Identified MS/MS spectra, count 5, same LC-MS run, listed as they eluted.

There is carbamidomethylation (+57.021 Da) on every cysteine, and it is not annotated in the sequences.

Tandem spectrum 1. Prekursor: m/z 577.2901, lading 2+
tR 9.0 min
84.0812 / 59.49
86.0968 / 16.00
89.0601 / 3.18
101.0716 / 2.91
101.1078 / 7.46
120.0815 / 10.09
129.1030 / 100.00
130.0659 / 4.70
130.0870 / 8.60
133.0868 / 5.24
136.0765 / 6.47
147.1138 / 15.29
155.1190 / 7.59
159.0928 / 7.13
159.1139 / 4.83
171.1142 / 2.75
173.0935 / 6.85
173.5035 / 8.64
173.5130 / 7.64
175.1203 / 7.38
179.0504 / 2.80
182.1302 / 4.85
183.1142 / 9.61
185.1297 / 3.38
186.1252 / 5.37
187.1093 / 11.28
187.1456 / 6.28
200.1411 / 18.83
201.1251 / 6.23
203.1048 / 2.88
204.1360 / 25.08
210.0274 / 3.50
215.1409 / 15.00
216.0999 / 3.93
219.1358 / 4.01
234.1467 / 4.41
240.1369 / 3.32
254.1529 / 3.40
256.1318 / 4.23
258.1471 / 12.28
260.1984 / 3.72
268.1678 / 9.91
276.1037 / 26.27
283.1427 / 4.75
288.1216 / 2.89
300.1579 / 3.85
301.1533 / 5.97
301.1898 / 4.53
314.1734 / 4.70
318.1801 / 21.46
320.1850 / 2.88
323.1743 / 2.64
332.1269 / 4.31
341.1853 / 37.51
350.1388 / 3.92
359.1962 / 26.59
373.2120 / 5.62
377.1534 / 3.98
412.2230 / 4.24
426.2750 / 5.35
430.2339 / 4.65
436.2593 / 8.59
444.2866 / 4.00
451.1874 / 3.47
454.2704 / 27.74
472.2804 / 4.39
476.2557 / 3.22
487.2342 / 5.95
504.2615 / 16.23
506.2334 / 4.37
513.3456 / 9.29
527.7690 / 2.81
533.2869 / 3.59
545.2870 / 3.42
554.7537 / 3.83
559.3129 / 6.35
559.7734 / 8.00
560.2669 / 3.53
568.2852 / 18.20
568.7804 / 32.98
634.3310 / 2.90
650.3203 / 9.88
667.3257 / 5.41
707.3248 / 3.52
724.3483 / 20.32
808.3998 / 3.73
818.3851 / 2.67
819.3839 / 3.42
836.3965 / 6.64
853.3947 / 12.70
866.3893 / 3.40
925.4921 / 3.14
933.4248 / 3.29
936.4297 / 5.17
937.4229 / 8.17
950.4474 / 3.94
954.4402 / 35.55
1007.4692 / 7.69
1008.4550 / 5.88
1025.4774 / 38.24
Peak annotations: {"y1 +K": 147.11, "y2 +G": 204.14, "y3 +N": 318.18, "y4 +W": 504.26, "y5 +Y": 667.33, "y6 +G": 724.35, "y7 +E": 853.39, "y8 +T": 954.44, "y9 +A": 1025.48, "b2 +KA": 200.14, "b3 +T": 301.19, "b4 +E": 430.23, "b6 +GY": 650.32, "b7 +W": 836.40, "b8 +N": 950.45, "b9 +G": 1007.47, "y1-H2O": 129.10, "y1-NH3": 130.09, "y2-H2O": 186.13, "y2-NH3": 187.11, "y3-NH3": 301.15, "y4-NH3": 487.23, "y6-NH3": 707.32, "y8-H2O": 936.43, "y9-NH3": 1008.46, "b2-H2O": 182.13, "b2-NH3": 183.11, "b4-H2O": 412.22, "b7-H2O": 818.39, "b8-NH3": 933.42, "a1": 101.11, "precursor-H2O++": 568.29, "precursor-NH3++": 568.78, "int(AT)": 173.09, "int(TEG)": 288.12, "int(EGY-H2O)": 332.13, "int(EGY)": 350.14, "int(TEGY)": 451.19, "immonium K-NH3": 84.08, "immonium Y": 136.08, "immonium W": 159.09}
Peptide: KATEGYWNGK [99%]
Share of listed intensity explained: 58%

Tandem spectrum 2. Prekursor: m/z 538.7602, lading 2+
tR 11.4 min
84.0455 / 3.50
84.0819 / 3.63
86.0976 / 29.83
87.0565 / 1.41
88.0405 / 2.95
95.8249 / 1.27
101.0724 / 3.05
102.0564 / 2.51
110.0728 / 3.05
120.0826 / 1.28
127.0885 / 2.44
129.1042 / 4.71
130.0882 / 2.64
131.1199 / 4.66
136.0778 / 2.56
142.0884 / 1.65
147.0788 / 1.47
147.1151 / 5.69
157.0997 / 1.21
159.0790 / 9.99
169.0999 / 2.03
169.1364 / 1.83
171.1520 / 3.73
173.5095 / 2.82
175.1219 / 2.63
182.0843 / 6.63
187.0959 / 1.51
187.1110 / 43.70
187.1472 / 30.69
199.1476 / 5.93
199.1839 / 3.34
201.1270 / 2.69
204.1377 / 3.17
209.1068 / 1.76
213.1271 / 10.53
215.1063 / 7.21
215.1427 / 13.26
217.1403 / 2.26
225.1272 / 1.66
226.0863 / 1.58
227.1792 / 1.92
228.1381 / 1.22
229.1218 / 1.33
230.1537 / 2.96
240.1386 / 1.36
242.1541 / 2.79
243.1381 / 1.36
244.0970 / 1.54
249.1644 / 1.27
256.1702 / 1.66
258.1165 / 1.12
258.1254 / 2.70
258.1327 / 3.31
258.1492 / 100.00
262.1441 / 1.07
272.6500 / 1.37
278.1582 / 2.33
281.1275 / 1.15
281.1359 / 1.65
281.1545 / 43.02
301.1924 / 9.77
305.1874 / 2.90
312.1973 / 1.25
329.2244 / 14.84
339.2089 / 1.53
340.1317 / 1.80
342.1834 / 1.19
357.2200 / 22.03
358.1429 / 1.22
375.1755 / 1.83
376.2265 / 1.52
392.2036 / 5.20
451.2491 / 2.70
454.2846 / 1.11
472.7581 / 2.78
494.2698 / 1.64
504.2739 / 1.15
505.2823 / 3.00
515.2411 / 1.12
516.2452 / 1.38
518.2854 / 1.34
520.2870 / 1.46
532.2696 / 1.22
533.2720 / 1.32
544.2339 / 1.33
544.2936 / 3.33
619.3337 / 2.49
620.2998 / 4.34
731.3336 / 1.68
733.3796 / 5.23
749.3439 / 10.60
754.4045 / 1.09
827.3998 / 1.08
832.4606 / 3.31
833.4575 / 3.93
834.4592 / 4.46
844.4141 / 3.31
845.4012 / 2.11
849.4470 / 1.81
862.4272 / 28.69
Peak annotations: {"y1 +K": 147.12, "y2 +M": 278.16, "y3 +N": 392.20, "y5 +NL": 619.33, "y6 +N": 733.38, "y7 +E": 862.43, "b2 +DV": 215.11, "y1-H2O": 129.10, "y1-NH3": 130.09, "y3-NH3": 375.18, "y7-H2O": 844.41, "y7-NH3": 845.40, "a1": 88.04, "a2": 187.11, "immonium E-H2O": 84.05, "immonium K-NH3": 84.08, "immonium L/I": 86.10, "immonium N": 87.06, "immonium E": 102.06}
Peptide: DVENNLNMK [99%]
Share of listed intensity explained: 28%
Apparently also in the isolation window: TLIEDEATGK [z=2] - y2 204.14, b2 215.14, y3 305.19, y4 376.23, y6 620.30, y7 749.34

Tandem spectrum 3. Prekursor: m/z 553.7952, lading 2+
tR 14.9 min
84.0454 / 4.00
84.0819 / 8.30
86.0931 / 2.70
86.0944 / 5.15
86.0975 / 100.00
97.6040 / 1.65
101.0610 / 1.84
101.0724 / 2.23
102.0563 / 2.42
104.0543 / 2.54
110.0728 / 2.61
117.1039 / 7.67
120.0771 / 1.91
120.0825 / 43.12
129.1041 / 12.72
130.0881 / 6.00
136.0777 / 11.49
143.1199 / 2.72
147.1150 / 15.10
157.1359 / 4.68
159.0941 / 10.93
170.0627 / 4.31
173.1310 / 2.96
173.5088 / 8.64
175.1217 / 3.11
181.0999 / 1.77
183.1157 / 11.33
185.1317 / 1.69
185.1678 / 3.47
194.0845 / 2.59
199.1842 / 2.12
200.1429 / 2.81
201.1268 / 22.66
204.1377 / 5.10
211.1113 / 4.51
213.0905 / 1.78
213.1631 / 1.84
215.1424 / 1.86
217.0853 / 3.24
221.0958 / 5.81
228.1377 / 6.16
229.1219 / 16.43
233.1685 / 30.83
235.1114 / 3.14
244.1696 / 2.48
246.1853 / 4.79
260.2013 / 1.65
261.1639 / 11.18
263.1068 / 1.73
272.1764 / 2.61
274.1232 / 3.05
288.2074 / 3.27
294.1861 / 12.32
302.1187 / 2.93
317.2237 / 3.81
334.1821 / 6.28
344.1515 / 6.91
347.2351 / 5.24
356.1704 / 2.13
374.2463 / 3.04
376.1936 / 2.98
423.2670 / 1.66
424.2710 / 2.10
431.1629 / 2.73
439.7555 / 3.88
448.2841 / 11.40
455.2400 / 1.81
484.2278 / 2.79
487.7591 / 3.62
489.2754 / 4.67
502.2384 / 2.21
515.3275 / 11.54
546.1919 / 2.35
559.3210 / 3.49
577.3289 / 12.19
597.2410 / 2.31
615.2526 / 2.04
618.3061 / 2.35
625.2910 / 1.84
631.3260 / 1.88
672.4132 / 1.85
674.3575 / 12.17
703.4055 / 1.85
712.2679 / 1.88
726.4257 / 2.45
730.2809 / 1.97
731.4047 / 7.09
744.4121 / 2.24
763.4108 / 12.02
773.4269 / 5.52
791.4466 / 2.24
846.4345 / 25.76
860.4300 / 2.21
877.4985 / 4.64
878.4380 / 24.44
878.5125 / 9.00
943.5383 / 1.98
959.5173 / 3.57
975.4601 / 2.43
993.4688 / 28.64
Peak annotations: {"y1 +K": 147.12, "y2 +G": 204.14, "y3 +I": 317.22, "y5 +PT": 515.33, "y7 +SE": 731.40, "y8 +D": 846.43, "y9 +L": 959.52, "b2 +FL": 261.16, "b3 +D": 376.19, "y1-H2O": 129.10, "y1-NH3": 130.09, "a2": 233.17, "immonium E-H2O": 84.05, "immonium K-NH3": 84.08, "immonium L/I": 86.10, "immonium E": 102.06, "immonium F": 120.08}
Peptide: FLDSEPTIGK [99%]
Share of listed intensity explained: 42%

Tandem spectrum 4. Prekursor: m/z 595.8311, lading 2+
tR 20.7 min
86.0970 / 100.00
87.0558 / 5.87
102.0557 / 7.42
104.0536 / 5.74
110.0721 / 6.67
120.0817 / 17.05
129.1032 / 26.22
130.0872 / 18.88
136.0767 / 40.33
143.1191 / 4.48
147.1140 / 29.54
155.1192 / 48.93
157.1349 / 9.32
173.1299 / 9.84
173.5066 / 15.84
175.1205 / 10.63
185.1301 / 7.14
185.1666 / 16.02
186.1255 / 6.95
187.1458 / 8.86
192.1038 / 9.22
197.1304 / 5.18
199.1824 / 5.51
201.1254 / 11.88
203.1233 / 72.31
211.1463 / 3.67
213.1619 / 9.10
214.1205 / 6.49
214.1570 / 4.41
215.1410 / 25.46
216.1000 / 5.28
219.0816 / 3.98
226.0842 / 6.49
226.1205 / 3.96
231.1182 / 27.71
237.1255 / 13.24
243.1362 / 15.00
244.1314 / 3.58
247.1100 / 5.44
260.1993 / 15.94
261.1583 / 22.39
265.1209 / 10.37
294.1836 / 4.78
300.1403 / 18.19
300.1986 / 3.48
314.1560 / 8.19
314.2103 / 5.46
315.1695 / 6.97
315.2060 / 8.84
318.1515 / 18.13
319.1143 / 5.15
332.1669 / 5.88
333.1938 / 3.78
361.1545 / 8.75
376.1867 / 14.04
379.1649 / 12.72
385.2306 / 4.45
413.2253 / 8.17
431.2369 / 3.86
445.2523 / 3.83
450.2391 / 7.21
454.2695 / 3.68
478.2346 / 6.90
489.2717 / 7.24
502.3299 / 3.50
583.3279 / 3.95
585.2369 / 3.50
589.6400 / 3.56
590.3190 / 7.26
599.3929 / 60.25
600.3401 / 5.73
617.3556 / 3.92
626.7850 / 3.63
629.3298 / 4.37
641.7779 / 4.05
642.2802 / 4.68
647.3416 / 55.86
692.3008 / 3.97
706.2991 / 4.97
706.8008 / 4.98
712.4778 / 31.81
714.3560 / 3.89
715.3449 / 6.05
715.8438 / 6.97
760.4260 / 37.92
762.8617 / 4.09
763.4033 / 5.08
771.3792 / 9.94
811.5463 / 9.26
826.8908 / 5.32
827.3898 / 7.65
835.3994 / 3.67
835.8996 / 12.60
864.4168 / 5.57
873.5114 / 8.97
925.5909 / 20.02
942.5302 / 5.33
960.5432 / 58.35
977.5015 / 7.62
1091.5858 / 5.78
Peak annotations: {"y1 +K": 147.11, "y2 +N": 261.16, "y3 +D": 376.19, "y4 +I": 489.27, "y5 +T": 590.32, "y6 +G": 647.34, "y7 +L": 760.43, "y8 +L": 873.51, "y9 +S": 960.54, "y10 +M": 1091.59, "b2 +VM": 231.12, "b3 +S": 318.15, "b4 +L": 431.24, "y1-H2O": 129.10, "y1-NH3": 130.09, "y2-NH3": 244.13, "y6-H2O": 629.33, "y6-H2O++": 315.17, "y9-H2O": 942.53, "b3-H2O": 300.14, "b4-H2O": 413.23, "b6-H2O": 583.33, "a2": 203.12, "int(SL-CO)": 173.13, "int(TI-CO)": 187.15, "int(TI-H2O)": 197.13, "int(SL)": 201.13, "int(TI)": 215.14, "int(MS)": 219.08, "int(MSL-H2O)": 314.16, "int(SLL)": 314.21, "int(MSL)": 332.17, "int(MSLL)": 445.25, "immonium L/I": 86.10, "immonium N": 87.06, "immonium M": 104.05}
Peptide: VMSLLGTIDNK [99%]
Share of listed intensity explained: 52%

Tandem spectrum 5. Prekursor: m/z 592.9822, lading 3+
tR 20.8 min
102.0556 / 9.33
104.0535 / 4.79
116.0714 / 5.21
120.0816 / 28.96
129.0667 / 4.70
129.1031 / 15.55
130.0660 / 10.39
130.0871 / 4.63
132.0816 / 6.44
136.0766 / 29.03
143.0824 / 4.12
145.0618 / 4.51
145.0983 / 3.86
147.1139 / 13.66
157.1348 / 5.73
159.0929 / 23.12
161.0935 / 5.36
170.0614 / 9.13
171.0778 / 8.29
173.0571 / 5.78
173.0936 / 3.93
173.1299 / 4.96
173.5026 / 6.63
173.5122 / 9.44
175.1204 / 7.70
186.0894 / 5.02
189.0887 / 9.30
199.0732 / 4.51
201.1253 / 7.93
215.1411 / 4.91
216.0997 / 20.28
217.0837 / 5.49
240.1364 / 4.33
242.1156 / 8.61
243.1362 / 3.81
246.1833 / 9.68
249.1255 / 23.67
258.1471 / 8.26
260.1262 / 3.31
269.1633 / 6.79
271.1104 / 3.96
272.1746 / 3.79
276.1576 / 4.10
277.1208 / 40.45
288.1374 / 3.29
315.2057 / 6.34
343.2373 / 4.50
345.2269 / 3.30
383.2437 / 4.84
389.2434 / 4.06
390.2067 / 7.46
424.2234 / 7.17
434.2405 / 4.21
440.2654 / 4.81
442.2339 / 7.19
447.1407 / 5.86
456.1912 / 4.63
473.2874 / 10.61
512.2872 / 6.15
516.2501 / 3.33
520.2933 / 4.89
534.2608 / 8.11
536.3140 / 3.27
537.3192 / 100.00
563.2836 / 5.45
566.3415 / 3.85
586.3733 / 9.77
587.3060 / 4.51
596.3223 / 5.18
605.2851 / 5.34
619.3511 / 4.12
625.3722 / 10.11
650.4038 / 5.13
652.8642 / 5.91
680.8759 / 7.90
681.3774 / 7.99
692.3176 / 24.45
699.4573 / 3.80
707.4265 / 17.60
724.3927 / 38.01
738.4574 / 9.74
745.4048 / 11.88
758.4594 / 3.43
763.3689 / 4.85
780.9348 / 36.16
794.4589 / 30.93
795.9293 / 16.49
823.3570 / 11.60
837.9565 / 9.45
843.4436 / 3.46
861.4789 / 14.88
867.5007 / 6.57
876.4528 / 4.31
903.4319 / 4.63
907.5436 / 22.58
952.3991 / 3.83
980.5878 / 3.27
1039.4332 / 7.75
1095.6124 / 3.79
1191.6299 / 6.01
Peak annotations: {"y1 +K": 147.11, "y2 +E": 276.16, "y3 +L": 389.24, "y4 +F": 536.31, "y7 +PDI": 861.48, "y10 +SDK": 1191.63, "y10++": 596.32, "y11++ +L": 652.86, "y13++ +GQ": 745.40, "y14++ +T": 795.93, "b2 +WT": 288.14, "y1-H2O": 129.10, "y1-NH3": 130.09, "y2-H2O": 258.15, "b4-NH3": 456.19, "precursor-NH3+++": 587.31, "immonium E": 102.06, "immonium F": 120.08, "immonium W": 159.09}
Peptide: WTGQLSDKPDIFLEK [99%]
Share of listed intensity explained: 19%

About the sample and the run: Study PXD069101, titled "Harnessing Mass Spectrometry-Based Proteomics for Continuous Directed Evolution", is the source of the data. Derived from Saccharomyces cerevisiae. Yeast OrthoRep populations carrying the Arabidopsis methionine synthases AtMS1 or AtMS2 were continuously evolved under rising selenomethionine in methionine-free medium. Label-free untargeted proteomics compared evolved with unevolved (starter) populations of each enzyme to assess target enzyme abundance and host methionine metabolic adaptation. Sample details: method: nano C18 LC, Orbitrap Fusion DDA, label-free. The peptides come from proteins digested with trypsin. Fragmented using HCD.